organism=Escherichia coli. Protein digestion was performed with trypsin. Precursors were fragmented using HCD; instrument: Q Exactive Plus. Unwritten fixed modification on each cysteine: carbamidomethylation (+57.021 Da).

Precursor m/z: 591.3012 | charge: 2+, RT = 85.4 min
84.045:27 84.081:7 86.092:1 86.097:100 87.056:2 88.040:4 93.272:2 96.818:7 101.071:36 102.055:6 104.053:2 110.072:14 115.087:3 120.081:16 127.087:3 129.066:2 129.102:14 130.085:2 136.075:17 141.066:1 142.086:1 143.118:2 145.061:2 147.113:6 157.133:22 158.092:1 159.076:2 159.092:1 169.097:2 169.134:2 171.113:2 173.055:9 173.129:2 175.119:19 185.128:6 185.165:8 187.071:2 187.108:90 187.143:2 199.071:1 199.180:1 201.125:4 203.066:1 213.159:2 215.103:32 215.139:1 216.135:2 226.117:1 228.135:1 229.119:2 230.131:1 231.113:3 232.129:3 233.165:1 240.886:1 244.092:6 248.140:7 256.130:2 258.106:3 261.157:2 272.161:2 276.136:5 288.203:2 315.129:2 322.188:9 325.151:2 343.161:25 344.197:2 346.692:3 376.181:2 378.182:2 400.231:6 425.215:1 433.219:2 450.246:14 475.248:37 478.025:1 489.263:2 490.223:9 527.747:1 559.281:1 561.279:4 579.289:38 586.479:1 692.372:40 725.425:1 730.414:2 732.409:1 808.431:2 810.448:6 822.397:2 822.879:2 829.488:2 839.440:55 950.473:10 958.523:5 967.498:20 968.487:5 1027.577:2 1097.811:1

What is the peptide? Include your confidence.
DVQFIEQFR, very high, 99%

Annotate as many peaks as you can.
y_1 175.12
y_2 322.19
y_3 450.25
y_4 579.29
y_5 692.37
y_5(2+) 346.69
y_6 839.44
y_7 967.50
b_2 215.10
b_3 343.16
y_1-NH3 158.09
y_3-NH3 433.22
y_4-H2O 561.28
y_7-NH3 950.47
y_7-H2O(2+) 475.25
b_3-H2O 325.15
a_1 88.04
a_2 187.11
internal VQ 228.14
internal FI-CO 233.17
internal QF-CO 248.14
internal FI 261.16
internal QF 276.14
immonium E-H2O 84.05
immonium L/I 86.10
immonium Q 101.07
immonium E 102.06
immonium F 120.08

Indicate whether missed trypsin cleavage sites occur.
No missed cleavages.

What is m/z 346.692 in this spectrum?
The signal at m/z 346.692 is annotated y_5(2+): the last 5 residues (IEQFR), charge 2+.